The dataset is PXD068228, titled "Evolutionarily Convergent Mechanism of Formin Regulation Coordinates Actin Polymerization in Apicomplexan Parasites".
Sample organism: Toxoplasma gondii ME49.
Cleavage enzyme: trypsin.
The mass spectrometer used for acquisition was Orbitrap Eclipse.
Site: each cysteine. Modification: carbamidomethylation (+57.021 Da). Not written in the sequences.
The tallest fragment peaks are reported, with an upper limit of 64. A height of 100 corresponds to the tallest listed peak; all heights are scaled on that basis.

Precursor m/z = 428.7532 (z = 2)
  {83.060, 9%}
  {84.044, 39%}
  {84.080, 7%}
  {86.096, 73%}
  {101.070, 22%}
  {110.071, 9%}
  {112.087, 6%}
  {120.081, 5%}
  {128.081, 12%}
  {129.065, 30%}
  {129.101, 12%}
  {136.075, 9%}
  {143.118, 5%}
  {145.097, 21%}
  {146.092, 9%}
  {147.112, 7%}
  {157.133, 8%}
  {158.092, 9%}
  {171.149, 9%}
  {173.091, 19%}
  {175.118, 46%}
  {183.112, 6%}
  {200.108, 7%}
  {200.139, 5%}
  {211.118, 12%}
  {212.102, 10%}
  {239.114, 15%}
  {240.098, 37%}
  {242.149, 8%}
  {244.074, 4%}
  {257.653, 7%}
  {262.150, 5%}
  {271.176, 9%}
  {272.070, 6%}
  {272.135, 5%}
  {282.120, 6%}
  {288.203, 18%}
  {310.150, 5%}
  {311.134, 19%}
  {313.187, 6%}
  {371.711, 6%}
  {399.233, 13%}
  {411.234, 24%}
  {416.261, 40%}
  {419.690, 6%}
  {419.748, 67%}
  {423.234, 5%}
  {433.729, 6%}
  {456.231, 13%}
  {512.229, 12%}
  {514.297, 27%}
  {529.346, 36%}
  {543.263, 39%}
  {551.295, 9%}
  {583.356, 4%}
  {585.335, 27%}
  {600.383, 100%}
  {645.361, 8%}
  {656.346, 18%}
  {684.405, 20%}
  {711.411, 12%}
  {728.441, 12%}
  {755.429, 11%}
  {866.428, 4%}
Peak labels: 175.12 (y1 +R) | 288.20 (y2 +I) | 416.26 (y3 +Q) | 529.35 (y4 +L) | 600.38 (y5 +A) | 728.44 (y6 +Q) | 158.09 (y1-17) | 271.18 (y2-17) | 399.23 (y3-17) | 583.36 (y5-17) | 711.41 (y6-17) | 239.11 (b2-18) | 240.10 (b2-17) | 310.15 (b3-18) | 311.13 (b3-17) | 423.23 (b4-18) | 551.30 (b5-18) | 101.07 (a1) | 419.75 (prec-18(2+)) | 242.15 (int LQ) | 313.19 (int QAL) | 84.04 (Imm-Q-17) | 86.10 (Imm-L/I) | 112.09 (Imm-R-17)
Possible identities:
- QQALQIR (confidence 0.99)
Bond coverage: 6 of 6; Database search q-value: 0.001; Protein match: Uncharacterized protein (TGME49_203980, S8GE08); Organism: Toxoplasma gondii; Precursor neutral mass: 855.492 Da